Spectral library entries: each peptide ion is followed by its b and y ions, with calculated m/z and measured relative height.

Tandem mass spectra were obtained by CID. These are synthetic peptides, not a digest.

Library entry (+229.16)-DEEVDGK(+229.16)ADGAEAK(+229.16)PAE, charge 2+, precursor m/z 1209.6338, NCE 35
345.197 ... 0.010 (b1)
474.240 ... 0.030 (b2)
603.282 ... 0.080 (b3)
673.408 ... 0.080 (y4)
702.351 ... 0.060 (b4)
709.364 ... 0.040 (b9^2)
744.445 ... 0.140 (y5)
772.938 ... 0.020 (y11^2)
801.449 ... 0.520 (y12^2)
817.378 ... 0.690 (b5)
837.915 ... 0.090 (b12^2)
858.962 ... 0.060 (y13^2)
873.488 ... 0.070 (y6)
874.399 ... 0.030 (b6)
908.496 ... 0.050 (y14^2)
944.525 ... 0.030 (y7)
973.018 ... 0.080 (y15^2)
1001.547 ... 0.770 (y8)
1037.539 ... 0.380 (y16^2)
1052.062 ... 1.000 (b14^2)
1100.589 ... 0.050 (b15^2)
1116.573 ... 0.070 (y9)
1136.107 ... 0.110 (b16^2)
1187.611 ... 0.050 (y10)
1231.657 ... 0.070 (b7)
1302.694 ... 0.050 (b8)
1417.721 ... 0.780 (b9)
1474.743 ... 0.020 (b10)
1544.868 ... 0.020 (y11)
1545.780 ... 0.050 (b11)
1601.890 ... 0.410 (y12)
1674.822 ... 0.110 (b12)
1716.917 ... 0.030 (y13)
1745.859 ... 0.050 (b13)
1815.985 ... 0.020 (y14)

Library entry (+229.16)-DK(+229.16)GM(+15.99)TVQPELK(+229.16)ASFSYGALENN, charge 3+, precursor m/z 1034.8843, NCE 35
345.197 ... 0.206 (b1)
376.146 ... 0.029 (y3)
453.760 ... 0.029 (b4^2)
489.230 ... 0.059 (y4)
504.283 ... 0.059 (b5^2)
553.818 ... 0.265 (b6^2)
560.267 ... 0.029 (y5)
617.289 ... 0.765 (y6)
666.373 ... 0.029 (b8^2)
702.455 ... 0.059 (b2)
730.895 ... 0.294 (b9^2)
759.477 ... 0.059 (b3)
765.393 ... 0.029 (y12^2)
780.352 ... 0.118 (y7)
787.437 ... 0.176 (b10^2)
821.936 ... 0.059 (y13^2)
867.384 ... 0.176 (y8)
886.457 ... 0.029 (y14^2)
906.512 ... 0.059 (b4)
934.983 ... 0.176 (y15^2)
966.066 ... 0.765 (b11^2)
999.013 ... 0.235 (y16^2)
1001.584 ... 0.500 (b12^2)
1045.100 ... 0.147 (b13^2)
1101.485 ... 0.059 (y10)
1106.628 ... 0.294 (b6)
1118.634 ... 0.412 (b14^2)
1162.150 ... 0.588 (b15^2)
1172.522 ... 0.059 (y11)
1234.687 ... 0.853 (b7)
1243.682 ... 0.765 (b16^2)
1272.193 ... 0.441 (b17^2)
1307.711 ... 1.000 (b18^2)
1331.739 ... 0.029 (b8)
1364.253 ... 0.794 (b19^2)
1379.728 ... 0.294 (y21^2)
1428.775 ... 0.677 (b20^2)
1460.782 ... 0.029 (b9)
1485.796 ... 0.029 (b21^2)
1529.780 ... 0.059 (y12)
1642.864 ... 0.059 (y13)
1868.959 ... 0.147 (y15)

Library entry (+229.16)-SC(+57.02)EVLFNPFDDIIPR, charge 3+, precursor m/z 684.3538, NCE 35
272.172 ... 0.971 (y2)
317.202 ... 0.086 (b1)
385.256 ... 0.628 (y3)
486.761 ... 0.943 (y8^2)
498.340 ... 0.171 (y4)
543.783 ... 0.628 (y9^2)
606.275 ... 0.257 (b3)
613.367 ... 0.314 (y5)
617.317 ... 0.743 (y10^2)
673.859 ... 0.229 (y11^2)
705.344 ... 0.657 (b4)
723.393 ... 0.086 (y12^2)
728.394 ... 0.229 (y6)
787.914 ... 0.029 (y13^2)
818.428 ... 1.000 (b5)
867.930 ... 0.171 (y14^2)
875.462 ... 0.200 (y7)
965.496 ... 0.514 (b6)
972.515 ... 0.971 (y8)
1079.539 ... 0.543 (b7)
1086.558 ... 0.257 (y9)
1233.626 ... 0.057 (y10)
1553.714 ... 0.057 (b11)

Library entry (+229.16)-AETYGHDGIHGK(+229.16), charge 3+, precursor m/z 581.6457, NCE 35
188.642 ... 0.010 (y1^2)
285.682 ... 0.590 (y3^2)
301.207 ... 0.010 (b1)
342.224 ... 0.020 (y4^2)
370.734 ... 0.550 (y5^2)
376.276 ... 0.150 (y1)
428.248 ... 0.160 (y6^2)
430.250 ... 0.110 (b2)
433.297 ... 0.910 (y2)
444.724 ... 0.090 (b6^2)
496.777 ... 0.070 (y7^2)
502.238 ... 0.350 (b7^2)
525.288 ... 0.060 (y8^2)
530.748 ... 0.700 (b8^2)
531.298 ... 0.520 (b3)
570.356 ... 1.000 (y3)
587.291 ... 0.100 (b9^2)
606.820 ... 0.040 (y9^2)
655.820 ... 0.360 (b10^2)
657.344 ... 0.110 (y10^2)
683.440 ... 0.080 (y4)
684.331 ... 0.120 (b11^2)
694.361 ... 0.100 (b4)
721.865 ... 0.030 (y11^2)
740.462 ... 0.170 (y5)
751.382 ... 0.160 (b5)
855.489 ... 0.050 (y6)
888.441 ... 0.110 (b6)
1003.468 ... 0.320 (b7)
1060.490 ... 0.020 (b8)
1173.574 ... 0.140 (b9)

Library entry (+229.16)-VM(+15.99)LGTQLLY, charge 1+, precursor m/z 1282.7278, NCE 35
476.274 ... 0.040 (b2)
589.358 ... 0.050 (b3)
646.380 ... 0.040 (b4)
747.427 ... 0.070 (b5)
875.486 ... 0.290 (b6)
954.496 ... 0.030 (y8)
988.570 ... 0.560 (b7)
1101.654 ... 1.000 (b8)

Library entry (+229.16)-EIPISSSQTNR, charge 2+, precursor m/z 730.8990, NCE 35
359.213 ... 0.490 (b1)
472.297 ... 0.400 (b2)
518.268 ... 0.010 (y4)
569.350 ... 0.030 (b3)
605.300 ... 0.030 (y5)
682.434 ... 0.110 (b4)
692.332 ... 0.040 (y6)
769.466 ... 0.050 (b5)
779.364 ... 0.090 (y7)
856.498 ... 0.030 (b6)
892.448 ... 0.030 (y8)
943.530 ... 0.030 (b7)
989.501 ... 1.000 (y9)
1071.588 ... 0.040 (b8)
1102.585 ... 0.190 (y10)
1172.636 ... 0.020 (b9)
1286.679 ... 0.040 (b10)

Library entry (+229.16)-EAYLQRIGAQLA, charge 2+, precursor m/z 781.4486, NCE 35
331.198 ... 0.090 (y3)
359.213 ... 0.180 (b1)
402.235 ... 0.040 (y4)
428.754 ... 0.020 (y8^2)
430.250 ... 0.140 (b2)
459.256 ... 0.020 (y5)
485.296 ... 0.030 (y9^2)
495.782 ... 0.080 (b6^2)
552.324 ... 0.070 (b7^2)
566.827 ... 0.010 (y10^2)
572.340 ... 0.140 (y6)
580.835 ... 0.070 (b8^2)
593.313 ... 0.250 (b3)
602.346 ... 0.110 (y11^2)
616.353 ... 0.170 (b9^2)
680.383 ... 1.000 (b10^2)
706.397 ... 0.260 (b4)
728.441 ... 0.160 (y7)
736.925 ... 0.710 (b11^2)
834.456 ... 0.140 (b5)
856.500 ... 0.140 (y8)
969.584 ... 0.150 (y9)
990.557 ... 0.090 (b6)
1103.641 ... 0.040 (b7)
1132.647 ... 0.190 (y10)
1160.662 ... 0.020 (b8)
1203.684 ... 0.260 (y11)
1231.700 ... 0.060 (b9)
1359.758 ... 0.020 (b10)

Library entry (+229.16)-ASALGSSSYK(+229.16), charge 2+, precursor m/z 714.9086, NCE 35
301.207 ... 0.210 (b1)
376.276 ... 0.390 (y1)
388.239 ... 0.280 (b2)
429.232 ... 0.040 (y6^2)
459.276 ... 0.500 (b3)
521.293 ... 0.020 (y8^2)
539.339 ... 0.220 (y2)
564.809 ... 0.030 (y9^2)
572.361 ... 0.580 (b4)
626.371 ... 0.270 (y3)
629.382 ... 0.410 (b5)
800.435 ... 0.280 (y5)
803.446 ... 0.130 (b7)
857.457 ... 1.000 (y6)
890.478 ... 0.130 (b8)
970.541 ... 0.430 (y7)
1041.578 ... 0.210 (y8)
1053.541 ... 0.130 (b9)
1128.610 ... 0.410 (y9)

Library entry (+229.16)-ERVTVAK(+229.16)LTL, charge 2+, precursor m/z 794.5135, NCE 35
359.213 ... 0.040 (b1)
443.271 ... 0.010 (b6^2)
515.314 ... 0.230 (b2)
537.360 ... 0.010 (y8^2)
614.382 ... 0.240 (b3)
615.411 ... 0.640 (y9^2)
621.900 ... 0.750 (b7^2)
678.442 ... 0.840 (b8^2)
703.492 ... 0.110 (y4)
715.430 ... 0.250 (b4)
728.966 ... 1.000 (b9^2)
774.529 ... 0.160 (y5)
814.498 ... 0.050 (b5)
873.597 ... 0.050 (y6)
885.536 ... 0.070 (b6)
974.645 ... 0.120 (y7)
1073.713 ... 0.170 (y8)
1229.814 ... 0.030 (y9)

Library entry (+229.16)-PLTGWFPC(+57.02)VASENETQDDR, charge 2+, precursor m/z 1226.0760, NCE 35
405.173 ... 0.010 (y3)
440.307 ... 0.110 (b2)
533.231 ... 0.020 (y4)
541.355 ... 0.160 (b3)
598.376 ... 0.200 (b4)
634.279 ... 0.100 (y5)
760.818 ... 0.010 (y13^2)
763.322 ... 0.040 (y6)
784.456 ... 0.550 (b5)
834.352 ... 0.020 (y14^2)
877.365 ... 0.190 (y7)
931.524 ... 0.760 (b6)
1006.407 ... 0.050 (y8)
1028.577 ... 0.030 (b7)
1062.968 ... 0.010 (y18^2)
1093.439 ... 0.160 (y9)
1164.476 ... 0.220 (y10)
1188.607 ... 0.110 (b8)
1263.545 ... 0.090 (y11)
1287.676 ... 0.120 (b9)
1358.713 ... 0.160 (b10)
1423.575 ... 0.050 (y12)
1445.745 ... 0.050 (b11)
1520.628 ... 1.000 (y13)
1574.787 ... 0.150 (b12)
1667.697 ... 0.390 (y14)
1688.830 ... 0.040 (b13)
1817.873 ... 0.110 (b14)
1853.776 ... 0.100 (y15)
1910.797 ... 0.170 (y16)
1918.921 ... 0.010 (b15)

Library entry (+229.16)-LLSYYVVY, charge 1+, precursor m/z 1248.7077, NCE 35
456.338 ... 0.050 (b2)
543.370 ... 0.070 (b3)
706.345 ... 0.170 (y5)
869.497 ... 0.530 (b5)
968.565 ... 0.920 (b6)
1067.634 ... 1.000 (b7)

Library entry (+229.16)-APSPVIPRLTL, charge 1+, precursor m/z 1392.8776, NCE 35
485.292 ... 0.130 (b3)
582.345 ... 0.090 (b4)
599.388 ... 0.190 (y5)
681.413 ... 0.710 (b5)
712.472 ... 0.070 (y6)
794.497 ... 1.000 (b6)
811.540 ... 0.010 (y7)
891.550 ... 0.050 (b7)
908.593 ... 0.290 (y8)
995.625 ... 0.020 (y9)
1047.651 ... 0.280 (b8)
1092.678 ... 0.290 (y10)
1160.735 ... 0.100 (b9)
1261.783 ... 0.210 (b10)

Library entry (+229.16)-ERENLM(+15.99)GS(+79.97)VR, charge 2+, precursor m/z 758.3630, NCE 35
274.187 ... 0.590 (y2)
359.213 ... 0.460 (b1)
379.667 ... 0.010 (y6^2)
436.245 ... 0.050 (b5^2)
436.688 ... 0.100 (y7^2)
441.186 ... 0.110 (y3)
498.207 ... 0.360 (y4)
501.210 ... 0.060 (y8^2)
509.763 ... 0.070 (b6^2)
515.314 ... 0.430 (b2)
538.274 ... 0.100 (b7^2)
579.260 ... 0.110 (y9^2)
621.773 ... 0.170 (b8^2)
644.357 ... 1.000 (b3)
645.243 ... 0.480 (y5)
671.307 ... 0.270 (b9^2)
758.327 ... 0.080 (y6)
871.484 ... 0.260 (b5)
872.370 ... 0.520 (y7)
1001.412 ... 0.120 (y8)
1018.519 ... 0.320 (b6)
1075.540 ... 0.140 (b7)
1157.513 ... 0.220 (y9)
1242.539 ... 0.140 (b8)
1341.607 ... 0.140 (b9)